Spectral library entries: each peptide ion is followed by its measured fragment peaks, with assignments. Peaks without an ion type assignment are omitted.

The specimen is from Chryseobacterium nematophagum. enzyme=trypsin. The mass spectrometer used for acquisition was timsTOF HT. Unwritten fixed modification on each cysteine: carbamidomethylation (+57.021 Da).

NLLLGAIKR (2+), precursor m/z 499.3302
313.2207 1 = a(3)+, 323.2065 1 = b(3)-H2O+, 341.2172 10 = b(3)+, 355.2361 2 = internal LLGA, 399.2735 1 = y(3)-NH3+, 416.3004 3 = y(3)+, 487.3344 5 = y(4)+, 527.3317 3 = y(5)-NH3+
544.3576 64 = y(5)+, 640.4079 2 = y(6)-NH3+, 657.4423 100 = y(6)+, 753.4963 2 = y(7)-NH3+, 770.5249 85 = y(7)+, 883.6063 1 = y(8)+, 997.6556 4 = p+
Estimated confidence: high

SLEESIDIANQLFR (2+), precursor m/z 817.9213
322.1870 12 = y(2)+, 563.3267 17 = y(4)+, 677.3773 16 = y(5)+, 731.3781 17 = y(6)-NH3+, 748.4067 73 = y(6)+, 861.4958 33 = y(7)+, 887.4252 11 = b(8)+, 959.5047 13 = y(8)-NH3+
976.5157 100 = y(8)+, 1089.5924 21 = y(9)+, 1176.6431 51 = y(10)+, 1305.6804 16 = y(11)+, 1434.7173 13 = y(12)+
Estimated confidence: high